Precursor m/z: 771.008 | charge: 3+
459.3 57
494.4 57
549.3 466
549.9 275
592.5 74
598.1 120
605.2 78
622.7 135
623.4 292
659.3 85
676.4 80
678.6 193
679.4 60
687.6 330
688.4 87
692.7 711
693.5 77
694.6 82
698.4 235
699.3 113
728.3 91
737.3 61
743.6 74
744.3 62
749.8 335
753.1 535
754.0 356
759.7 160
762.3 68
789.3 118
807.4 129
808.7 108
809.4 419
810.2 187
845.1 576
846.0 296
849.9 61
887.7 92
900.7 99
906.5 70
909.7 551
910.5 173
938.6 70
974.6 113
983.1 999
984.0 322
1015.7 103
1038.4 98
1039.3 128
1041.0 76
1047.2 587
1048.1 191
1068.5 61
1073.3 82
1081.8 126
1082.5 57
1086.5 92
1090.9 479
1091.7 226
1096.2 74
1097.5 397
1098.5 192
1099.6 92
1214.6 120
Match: MSQFEALMEM[+15.9949]PPFEDHVEK - 0.90; MSQFEALM[+15.9949]EMPPFEDHVEK - 0.10
These differ only in where the modification sits.
Modifications: oxidation on M10
Share of listed intensity explained: 49%
Bonds covered: 10 of 18
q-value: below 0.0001
Precursor neutral mass: 2310.002 Da
Fragment assignments for the first candidate: y9 1097.5 | y9++ 549.3 | y10++ 622.7 | y11++ 687.6 | y12++ 753.1 | y13++ 809.4 | y14++ 845.1 | y15++ 909.7 | y16++ 983.1 | y17++ 1047.2 | y18++ 1090.9 | b7 807.4 | b8 938.6 | b10 1214.6 | b5-H2O 605.2 | b6-H2O 676.4 | b7-H2O 789.3 | b15++ or y15-H2O++ 900.7 | y9 M+1 1098.5

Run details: Species listed for the study: Bathymodiolus thermophilus and Bathymodiolus azoricus. Experimental condition: material: gill tissue. Protease used: trypsin. MS2 resolution: low (0.5 m/z tolerance).